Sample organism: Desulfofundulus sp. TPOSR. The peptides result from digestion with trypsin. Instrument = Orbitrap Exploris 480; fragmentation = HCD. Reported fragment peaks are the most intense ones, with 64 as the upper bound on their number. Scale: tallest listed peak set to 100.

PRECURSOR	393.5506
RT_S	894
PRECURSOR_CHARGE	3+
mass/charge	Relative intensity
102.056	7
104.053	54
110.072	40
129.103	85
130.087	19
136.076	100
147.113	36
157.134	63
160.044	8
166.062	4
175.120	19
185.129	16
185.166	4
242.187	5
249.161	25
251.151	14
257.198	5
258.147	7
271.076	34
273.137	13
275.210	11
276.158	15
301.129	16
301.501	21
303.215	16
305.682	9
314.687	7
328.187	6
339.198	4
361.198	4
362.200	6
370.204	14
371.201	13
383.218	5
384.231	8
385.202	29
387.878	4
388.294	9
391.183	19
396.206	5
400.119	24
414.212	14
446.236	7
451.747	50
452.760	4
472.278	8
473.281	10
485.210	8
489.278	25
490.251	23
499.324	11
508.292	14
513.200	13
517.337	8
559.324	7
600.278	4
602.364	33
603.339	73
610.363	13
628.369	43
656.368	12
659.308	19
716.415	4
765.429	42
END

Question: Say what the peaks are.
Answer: 175.120 is y1 +R, 303.215 is y2 +K, 489.278 is y4 +GE, 602.364 is y5 +L, 765.429 is y6 +Y, 383.218 is y6^2, 451.747 is y7^2 +H, 301.501 is y7^3, 508.292 is y8^2 +L, 339.198 is y8^3, 414.212 is b3 +YLH, 396.206 is b3-18, 249.161 is a2, 387.878 is precursor-17^3, 102.056 is imm(E), 110.072 is imm(H), 136.076 is imm(Y)

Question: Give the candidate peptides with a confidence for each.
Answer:
#1 YLHYLGEKR (confident)